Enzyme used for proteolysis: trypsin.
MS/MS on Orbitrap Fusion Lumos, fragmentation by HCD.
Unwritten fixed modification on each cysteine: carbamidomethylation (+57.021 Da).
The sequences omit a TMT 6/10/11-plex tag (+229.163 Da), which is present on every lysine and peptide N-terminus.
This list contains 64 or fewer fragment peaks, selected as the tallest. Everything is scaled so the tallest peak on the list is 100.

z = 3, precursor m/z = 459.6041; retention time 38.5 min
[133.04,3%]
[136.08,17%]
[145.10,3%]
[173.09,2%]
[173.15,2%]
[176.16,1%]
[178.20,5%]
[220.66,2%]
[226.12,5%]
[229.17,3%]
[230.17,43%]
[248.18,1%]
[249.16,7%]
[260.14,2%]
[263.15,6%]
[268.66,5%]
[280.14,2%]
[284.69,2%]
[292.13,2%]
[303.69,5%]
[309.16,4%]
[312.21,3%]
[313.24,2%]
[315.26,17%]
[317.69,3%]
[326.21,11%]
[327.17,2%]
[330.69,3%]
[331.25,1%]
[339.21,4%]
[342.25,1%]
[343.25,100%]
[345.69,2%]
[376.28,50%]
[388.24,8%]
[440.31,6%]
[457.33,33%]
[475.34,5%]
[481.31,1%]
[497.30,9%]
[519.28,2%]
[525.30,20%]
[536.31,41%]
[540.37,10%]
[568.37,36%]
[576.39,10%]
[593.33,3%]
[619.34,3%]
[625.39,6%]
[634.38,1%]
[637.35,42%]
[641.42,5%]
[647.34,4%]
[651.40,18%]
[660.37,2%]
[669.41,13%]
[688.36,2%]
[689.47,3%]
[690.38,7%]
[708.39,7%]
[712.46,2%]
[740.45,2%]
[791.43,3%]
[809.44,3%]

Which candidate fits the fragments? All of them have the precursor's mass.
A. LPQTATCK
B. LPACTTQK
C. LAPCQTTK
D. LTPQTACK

LPQTATCK, choice A.

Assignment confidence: 99%
Peak assignments: b1 (343.25), y1 (376.28), cleaved tag (230.17), y3 (637.35), y2 (536.31), b3 (568.37), b4-18 (651.40), a1 (315.26), b4 (669.41), a3 (540.37), y4-18 (690.38), y4 (708.39), b2 (440.31), internal-PQ (226.12), a4 (641.42), y2^2 (268.66), internal-PQT-18 (309.16), y5-18 (791.43), internal-TA-28 (145.10), imm C(cam) (133.04), y3-18 (619.34), y5 (809.44), b5 (740.45), internal-TA (173.09), y2-17^2 (260.14), y2-17 (519.28), internal-PQT (327.17), a5 (712.46), y4-18^2 (345.69)
Another precursor seems to contribute: TGHYLTVK, charge 3, m/z 459.62; its peaks: b2 (388.24), y2 (475.34), b3 (525.30), y3 (576.39), b4 (688.36), y4 (689.47)